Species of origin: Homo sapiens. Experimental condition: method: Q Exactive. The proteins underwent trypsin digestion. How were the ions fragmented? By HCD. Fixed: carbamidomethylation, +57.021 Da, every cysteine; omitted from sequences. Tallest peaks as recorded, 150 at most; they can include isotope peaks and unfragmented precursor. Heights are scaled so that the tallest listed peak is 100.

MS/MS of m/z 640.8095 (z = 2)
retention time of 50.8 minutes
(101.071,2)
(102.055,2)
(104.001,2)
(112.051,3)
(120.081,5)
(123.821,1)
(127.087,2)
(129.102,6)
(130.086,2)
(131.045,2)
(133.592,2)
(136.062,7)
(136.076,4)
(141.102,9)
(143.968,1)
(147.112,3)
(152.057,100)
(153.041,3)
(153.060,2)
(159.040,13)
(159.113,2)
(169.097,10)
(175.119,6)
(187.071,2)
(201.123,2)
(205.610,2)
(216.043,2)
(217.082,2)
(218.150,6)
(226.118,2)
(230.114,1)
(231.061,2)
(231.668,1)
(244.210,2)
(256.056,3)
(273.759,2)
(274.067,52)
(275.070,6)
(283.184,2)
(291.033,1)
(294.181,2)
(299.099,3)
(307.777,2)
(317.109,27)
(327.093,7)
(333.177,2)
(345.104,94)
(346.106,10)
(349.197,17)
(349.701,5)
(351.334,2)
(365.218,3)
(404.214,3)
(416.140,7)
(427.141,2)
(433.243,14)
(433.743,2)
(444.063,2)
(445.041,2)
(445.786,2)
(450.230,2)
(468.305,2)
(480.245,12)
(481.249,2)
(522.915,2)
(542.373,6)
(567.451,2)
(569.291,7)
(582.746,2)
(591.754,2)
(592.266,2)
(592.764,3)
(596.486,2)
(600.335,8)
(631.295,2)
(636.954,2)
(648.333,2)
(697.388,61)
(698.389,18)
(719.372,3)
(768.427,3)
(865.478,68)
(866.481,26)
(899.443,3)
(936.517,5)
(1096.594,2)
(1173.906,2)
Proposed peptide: (carb)-DDAAPAPPVADAK
Assignment confidence: 99%
Modified residues: carbamylation on the N-terminus; Formula: C54H85N15O21; Precursor error: +0.0 ppm; Explained intensity: 70%; Source protein: A-kinase anchor protein 1, mitochondrial (AKAP1, Q92667); Taxon: Homo sapiens; Stretches of unproven order: P8-V9
Matched peaks:
| m/z | ion |
|---|---|
| 129.102 | y1-H2O |
| 130.086 | y1-NH3 |
| 131.045 | a1 |
| 141.102 | int(AP-CO) |
| 147.112 | y1 |
| 159.040 | b1 |
| 169.097 | int(AP) |
| 187.071 | int(DA) |
| 201.123 | y2-NH3 |
| 218.150 | y2 |
| 256.056 | b2-H2O |
| 274.067 | b2 |
| 275.070 | b2 iso1 |
| 294.181 | int(PPV) |
| 317.109 | a3 |
| 327.093 | b3-H2O |
| 333.177 | y3 |
| 345.104 | b3 |
| 346.106 | b3 iso1 |
| 349.197 | y7++ |
| 349.701 | y7++ iso1 |
| 365.218 | int(APPV) |
| 404.214 | y4 |
| 416.140 | b4 |
| 433.243 | y9++ |
| 433.743 | y9++ iso1 |
| 480.245 | int(PPVAD) |
| 481.249 | int(PPVAD) iso1 |
| 600.335 | y6 |
| 697.388 | y7 |
| 698.389 | y7 iso1 |
| 768.427 | y8 |
| 865.478 | y9 |
| 866.481 | y9 iso1 |
| 936.517 | y10 |